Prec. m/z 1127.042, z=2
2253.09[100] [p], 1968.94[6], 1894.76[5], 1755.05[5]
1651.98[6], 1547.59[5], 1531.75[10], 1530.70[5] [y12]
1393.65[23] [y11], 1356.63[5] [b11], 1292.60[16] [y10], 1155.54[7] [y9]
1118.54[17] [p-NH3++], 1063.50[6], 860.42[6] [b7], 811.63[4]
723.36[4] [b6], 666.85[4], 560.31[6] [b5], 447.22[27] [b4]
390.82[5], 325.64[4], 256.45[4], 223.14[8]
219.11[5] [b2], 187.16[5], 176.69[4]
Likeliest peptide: AFLDIYHTHEEYSVNMRK (confidence 0.90)
Intensity explained: 73%
Protein match: Glutamate dehydrogenase (gdhA, A0A060HPJ2)
Position in protein: 379-396
Organism: Nitrososphaera viennensis
Neutral mass: 2252.069 Da
Order not shown by the fragments: A1-F2, L3-D4, Y12-K18

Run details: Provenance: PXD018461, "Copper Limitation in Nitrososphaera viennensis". Sample from Nitrososphaera viennensis EN76. Sample conditions: strain: EN76; material: cells; treatment: copper limitation (TETA chelator); time: 13 days; extract: TRIzol protein extract. Proteolysis: trypsin. These spectra were measured on Q Exactive Plus. The software merged each recognised isotope cluster into one peak at charge 1.